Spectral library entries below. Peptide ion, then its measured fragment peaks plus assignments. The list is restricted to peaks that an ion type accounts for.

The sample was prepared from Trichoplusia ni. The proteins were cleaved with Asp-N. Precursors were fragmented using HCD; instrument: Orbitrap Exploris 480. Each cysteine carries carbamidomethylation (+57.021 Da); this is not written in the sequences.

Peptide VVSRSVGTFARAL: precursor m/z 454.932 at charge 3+
BEGIN PEAKS
m/z 120.0810, intensità 12.3 <imm F>
m/z 171.1493, intensità 40.7 <a2>
m/z 289.1756, intensità 4.4 <y5++>
m/z 359.2421, intensità 6.8 <y3>
m/z 430.2770, intensità 20.4 <y4>
m/z 530.3033, intensità 4.7 <y10-H2O++>
m/z 573.8254, intensità 13.8 <y11-H2O++>
m/z 577.3448, intensità 11.5 <y5>
m/z 582.8281, intensità 100.0 <y11++>
m/z 623.3565, intensità 13.5 <y12-H2O++>
m/z 632.3630, intensità 60.5 <y12++>
m/z 735.4172, intensità 11.0 <y7>
m/z 921.5152, intensità 6.2 <y9>
END PEAKS
Estimated probability: 0.99

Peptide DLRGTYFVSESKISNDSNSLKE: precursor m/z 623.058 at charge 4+
BEGIN PEAKS
m/z 120.0811, intensità 100.0 <imm F>
m/z 136.0760, intensità 26.7 <imm Y>
m/z 189.0874, intensità 8.7 <internal SE-CO>
m/z 216.1340, intensità 32.6 <internal SK>
m/z 217.0822, intensità 7.3 <internal SE>
m/z 242.1865, intensità 7.9 <internal KI>
m/z 276.1561, intensità 32.7 <y2>
m/z 389.2392, intensità 5.8 <y3>
m/z 476.2738, intensità 5.0 <y4>
m/z 543.2922, intensità 6.9 <b5>
m/z 590.3189, intensità 9.6 <y5>
m/z 661.3370, intensità 21.6 <y12++>
m/z 677.3486, intensità 13.1 <y6>
m/z 678.3605, intensità 18.3 <a6>
m/z 706.3536, intensità 73.1 <b6>
m/z 725.8594, intensità 6.9 <y13++>
m/z 760.8625, intensità 15.7 <y14-NH3++>
m/z 769.3704, intensità 36.2 <y14++>
m/z 818.9069, intensità 9.2 <y15++>
m/z 825.4236, intensità 28.1 <a7>
m/z 853.4205, intensità 97.7 <b7>
m/z 924.4925, intensità 11.3 <a8>
m/z 952.4921, intensità 6.7 <b8>
m/z 975.4448, intensità 7.2 <y9-H2O>
m/z 993.4470, intensità 28.5 <y9>
m/z 1106.5382, intensità 21.3 <y10>
END PEAKS
Estimated probability: 0.99